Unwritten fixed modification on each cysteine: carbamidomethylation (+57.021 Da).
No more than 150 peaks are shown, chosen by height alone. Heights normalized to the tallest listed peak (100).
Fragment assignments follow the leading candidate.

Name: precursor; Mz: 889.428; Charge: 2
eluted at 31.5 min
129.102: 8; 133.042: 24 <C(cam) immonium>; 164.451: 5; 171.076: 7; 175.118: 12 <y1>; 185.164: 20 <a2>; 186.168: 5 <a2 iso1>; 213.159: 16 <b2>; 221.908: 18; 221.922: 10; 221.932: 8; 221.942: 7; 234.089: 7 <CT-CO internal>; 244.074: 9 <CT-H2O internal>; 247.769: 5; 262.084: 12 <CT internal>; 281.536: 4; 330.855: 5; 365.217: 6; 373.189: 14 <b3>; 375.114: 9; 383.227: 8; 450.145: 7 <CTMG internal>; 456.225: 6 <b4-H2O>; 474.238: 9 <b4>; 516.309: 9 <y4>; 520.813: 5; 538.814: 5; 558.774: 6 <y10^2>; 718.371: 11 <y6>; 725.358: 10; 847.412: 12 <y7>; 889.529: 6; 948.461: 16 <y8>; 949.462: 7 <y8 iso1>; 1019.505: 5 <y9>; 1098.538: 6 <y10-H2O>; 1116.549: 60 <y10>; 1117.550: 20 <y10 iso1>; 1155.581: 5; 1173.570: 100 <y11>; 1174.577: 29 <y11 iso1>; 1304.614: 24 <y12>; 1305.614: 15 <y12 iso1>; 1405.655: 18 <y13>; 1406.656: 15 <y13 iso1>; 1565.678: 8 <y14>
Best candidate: IVCTMGPATESDEVLR
Confidence in the match: 99%
Close rivals: none found
Mods: only the fixed ones; Chemical formula: C73H124N20O27S2; Theoretical neutral mass: 1776.8386 Da; Matched intensity: 79%; Bonds covered: 11 of 15; Residues whose order the peaks leave open: I1-V2, S11-D12, E13-L15

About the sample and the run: Recorded for this sample: organism: Homo sapiens; material: ancient dental calculus; protein fraction: insoluble (GuHCl). For digestion, trypsin was used.